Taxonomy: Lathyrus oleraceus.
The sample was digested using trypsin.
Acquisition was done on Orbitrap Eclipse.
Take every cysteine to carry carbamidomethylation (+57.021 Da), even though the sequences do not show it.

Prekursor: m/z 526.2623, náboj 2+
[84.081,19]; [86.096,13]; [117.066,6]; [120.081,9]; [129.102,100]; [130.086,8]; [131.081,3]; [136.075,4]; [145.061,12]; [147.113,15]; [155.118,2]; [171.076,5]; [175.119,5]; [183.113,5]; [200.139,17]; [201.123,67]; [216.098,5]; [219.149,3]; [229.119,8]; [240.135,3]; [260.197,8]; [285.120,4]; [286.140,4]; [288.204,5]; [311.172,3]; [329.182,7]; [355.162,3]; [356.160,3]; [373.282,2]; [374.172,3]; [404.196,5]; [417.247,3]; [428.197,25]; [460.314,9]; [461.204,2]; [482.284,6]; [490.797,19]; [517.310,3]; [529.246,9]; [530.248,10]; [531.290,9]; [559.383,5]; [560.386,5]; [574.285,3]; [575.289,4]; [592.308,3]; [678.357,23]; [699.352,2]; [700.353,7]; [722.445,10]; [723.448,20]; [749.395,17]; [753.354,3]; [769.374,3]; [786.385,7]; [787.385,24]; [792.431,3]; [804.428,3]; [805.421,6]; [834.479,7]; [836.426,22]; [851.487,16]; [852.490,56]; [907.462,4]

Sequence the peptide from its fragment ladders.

The precursor ion (m/z 526.2623, charge 2+) has a neutral mass of 1050.510 Da.

y series read C-terminus first; origin at water plus a proton (19.018):
y1 175.119: +156.101 = R
y2 288.204: +113.085 = L/I
y3 417.247: +129.043 = E
y4 531.290: +114.043 = N
y5 678.357: +147.067 = F
y6 749.395: +71.038 = A
y7 836.426: +87.031 = S
y8 907.462: +71.036 = A
How far from the last y ion to MH+? 144.06 = a gap (could be G + S, in either order)

Beginning at a proton (1.007), read the b ions from the N-terminus:
b2 145.061: +144.054 = a gap (could be G + S, in either order)
b3 216.098: +71.037 = A

These singly charged ions give only part of the sequence: (144.054 Da)ASAFNELR. L is written for L/I.

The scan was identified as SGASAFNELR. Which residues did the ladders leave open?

144.054 Da is SG, whose residues add up to 144.053.
The peptide's calculated mass is 1050.509 Da.

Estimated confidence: firm, 99%
Peak identities: 175.12: y1; 288.20: y2; 417.25: y3; 531.29: y4; 678.36: y5; 749.40: y6; 836.43: y7; 907.46: y8; 145.06: b2; 216.10: b3; 285.12: b4-H2O; 356.16: b5-H2O; 117.07: a2; 86.10: imm(L/I); 120.08: imm(F)
Likely also present: AKEYVSLLK, charge 2, m/z 525.81; its peaks: 147.11: y1; 200.14: b2; 260.20: y2; 329.18: b3; 373.28: y3; 460.31: y4; 559.38: y5; 722.45: y6; 851.49: y7